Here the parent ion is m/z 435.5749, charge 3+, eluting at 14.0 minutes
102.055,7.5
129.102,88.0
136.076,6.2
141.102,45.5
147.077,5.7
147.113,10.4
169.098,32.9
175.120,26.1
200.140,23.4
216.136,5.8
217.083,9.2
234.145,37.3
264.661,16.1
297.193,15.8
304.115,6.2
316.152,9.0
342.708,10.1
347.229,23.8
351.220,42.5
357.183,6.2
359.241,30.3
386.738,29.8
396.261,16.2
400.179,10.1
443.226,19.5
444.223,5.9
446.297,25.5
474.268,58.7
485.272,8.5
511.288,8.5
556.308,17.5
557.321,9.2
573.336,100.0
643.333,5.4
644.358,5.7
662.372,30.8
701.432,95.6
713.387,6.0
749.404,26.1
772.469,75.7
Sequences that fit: {"AKADGLSSEVISK": "99%"}
Modified residues: none; Formula: C55H97N15O21; Monoisotopic mass: 1303.6983 Da; Matched intensity: 33%; Cleavages seen: 8 of 12; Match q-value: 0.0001; Protein: A-type ATP synthase subunit C (atpC, Q6LYE9); Protein positions: 262-274; Species: Methanococcus maripaludis; Order not fixed by the main ion series: A1-K2, A3-G5, S8-E9
Matched peaks: 129.102 = y1-H2O, 234.145 = y2, 662.372 = y6, 749.404 = y7, 446.297 = y4, 347.229 = y3, 200.140 = b2, 443.226 = b5, 556.308 = b6, 147.113 = y1, 316.152 = int. SEV, 102.055 = imm. E, 304.115 = int. SSE, 216.136 = y2-H2O, 644.358 = y6-H2O

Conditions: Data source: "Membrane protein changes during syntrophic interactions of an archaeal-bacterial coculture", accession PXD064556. The study's record names Nitratidesulfovibrio vulgaris str. Hildenborough and Methanococcus maripaludis S2. The sample: treatment: monoculture; material: whole cells; medium: CCMA medium, anaerobic, 37 °C; time: stationary phase. Enzyme used for proteolysis: trypsin. The fragmentation method was HCD, and the measurements were made on Orbitrap Exploris 480.